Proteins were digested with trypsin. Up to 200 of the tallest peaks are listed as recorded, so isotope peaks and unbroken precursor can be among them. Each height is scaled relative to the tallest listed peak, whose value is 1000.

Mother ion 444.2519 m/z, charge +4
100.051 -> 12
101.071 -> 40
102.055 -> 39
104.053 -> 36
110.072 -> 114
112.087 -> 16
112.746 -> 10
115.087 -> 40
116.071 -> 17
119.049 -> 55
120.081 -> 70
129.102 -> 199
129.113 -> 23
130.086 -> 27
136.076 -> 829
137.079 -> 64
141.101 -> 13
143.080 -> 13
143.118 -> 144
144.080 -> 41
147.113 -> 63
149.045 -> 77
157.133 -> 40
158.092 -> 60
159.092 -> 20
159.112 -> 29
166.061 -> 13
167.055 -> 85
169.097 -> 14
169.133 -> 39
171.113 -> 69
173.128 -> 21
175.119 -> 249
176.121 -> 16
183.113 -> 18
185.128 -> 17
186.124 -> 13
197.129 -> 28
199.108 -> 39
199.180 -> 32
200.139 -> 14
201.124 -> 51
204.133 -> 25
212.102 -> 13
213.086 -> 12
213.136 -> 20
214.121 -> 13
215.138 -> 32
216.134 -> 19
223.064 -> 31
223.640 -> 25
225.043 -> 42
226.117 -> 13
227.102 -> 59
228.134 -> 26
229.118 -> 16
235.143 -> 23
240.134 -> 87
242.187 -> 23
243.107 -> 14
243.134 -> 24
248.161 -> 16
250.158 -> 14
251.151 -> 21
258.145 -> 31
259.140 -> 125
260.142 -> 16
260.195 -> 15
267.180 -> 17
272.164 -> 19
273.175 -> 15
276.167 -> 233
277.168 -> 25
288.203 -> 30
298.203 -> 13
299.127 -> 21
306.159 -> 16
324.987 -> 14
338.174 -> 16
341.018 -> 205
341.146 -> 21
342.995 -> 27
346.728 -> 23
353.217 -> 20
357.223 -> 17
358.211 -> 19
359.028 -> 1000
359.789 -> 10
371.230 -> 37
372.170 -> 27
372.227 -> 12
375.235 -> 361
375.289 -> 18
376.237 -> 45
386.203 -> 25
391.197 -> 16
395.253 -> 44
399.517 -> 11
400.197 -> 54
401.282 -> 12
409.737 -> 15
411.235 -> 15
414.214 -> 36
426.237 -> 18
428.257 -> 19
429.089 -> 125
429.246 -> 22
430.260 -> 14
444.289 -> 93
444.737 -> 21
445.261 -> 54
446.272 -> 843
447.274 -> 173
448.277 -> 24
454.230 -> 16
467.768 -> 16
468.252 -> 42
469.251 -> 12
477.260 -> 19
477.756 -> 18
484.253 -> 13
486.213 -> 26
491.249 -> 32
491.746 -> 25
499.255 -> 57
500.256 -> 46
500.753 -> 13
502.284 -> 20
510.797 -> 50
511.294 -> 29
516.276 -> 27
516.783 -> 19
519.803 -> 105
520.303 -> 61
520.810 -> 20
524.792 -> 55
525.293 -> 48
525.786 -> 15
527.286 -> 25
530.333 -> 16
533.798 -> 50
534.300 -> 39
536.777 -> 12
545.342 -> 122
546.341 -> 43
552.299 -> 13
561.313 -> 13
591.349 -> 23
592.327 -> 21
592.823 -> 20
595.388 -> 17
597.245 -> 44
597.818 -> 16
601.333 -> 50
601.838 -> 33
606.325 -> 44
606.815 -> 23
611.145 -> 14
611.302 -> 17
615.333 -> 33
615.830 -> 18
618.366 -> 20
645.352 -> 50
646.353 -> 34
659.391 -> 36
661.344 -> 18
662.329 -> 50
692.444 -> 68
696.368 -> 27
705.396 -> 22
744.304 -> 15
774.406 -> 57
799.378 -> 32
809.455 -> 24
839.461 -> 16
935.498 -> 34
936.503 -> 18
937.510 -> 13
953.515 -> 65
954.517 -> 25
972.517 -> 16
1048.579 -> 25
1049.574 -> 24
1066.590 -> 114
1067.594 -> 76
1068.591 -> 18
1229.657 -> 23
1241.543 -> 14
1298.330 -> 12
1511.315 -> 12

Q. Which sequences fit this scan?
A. EKIKNPEGGLYVAVTR
Confidence in the match: firm
Next best: n/a

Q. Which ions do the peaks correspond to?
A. y1 +R (175.12), y2 +T (276.17), y3 +V (375.24), y4 +A (446.27), y4++ (223.64), y5 +V (545.34), y5++ (273.18), b2 +EK (258.15), b3 +I (371.23), b7 (839.46), b9 +GG (953.52), b9++ (477.26), b10 +L (1066.59), b10++ (533.80), b11 +Y (1229.66), b11++ (615.33), y1-NH3 (158.09), y2-NH3 (259.14), y3-H2O (357.22), y3-NH3 (358.21), y4-NH3 (429.25), b2-H2O (240.13), b3-H2O (353.22), b9-H2O (935.50), b9-H2O++ (468.25), b10-H2O (1048.58), b10-H2O++ (524.79), b11-H2O++ (606.33), b11-NH3++ (606.82), a1 (102.06), int(GL-CO) (143.12), int(GL) (171.11), int(VT-CO) (173.13), int(VT-H2O) (183.11), int(PE-CO) (199.11), int(VT) (201.12), int(NP) (212.10), int(PE) (227.10), int(GGL) (228.13), int(KI) (242.19), int(NPE) (341.15), int(GGLY) (391.20), int(PEGGL) (454.23), R-NH3 immonium (112.09), R immonium (129.11), Y immonium (136.08), Y immonium M+1 (137.08), y1 M+1 (176.12), y2-NH3 M+1 (260.14), y2 M+1 (277.17), y3 M+1 (376.24), y4 M+1 (447.27), y4 M+2 (448.28), b10-H2O++ M+1 (525.29), b10++ M+1 (534.30), y5 M+1 (546.34), b11++ M+1 (615.83), b9-H2O M+1 (936.50), b9-H2O M+2 (937.51), b9 M+1 (954.52), b10-H2O M+1 (1049.57), b10 M+1 (1067.59), b10 M+2 (1068.59)

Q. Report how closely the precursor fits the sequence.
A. The error is 0.0 ppm, given a calculated m/z of 444.2519.

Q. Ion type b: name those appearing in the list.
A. b2, b3, b7, b9, b10 and b11.

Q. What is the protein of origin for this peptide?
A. NADPH oxidase 2 (Cybb, Q61093), residues 158 to 173.

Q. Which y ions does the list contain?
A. y1, y2, y3, y4 and y5.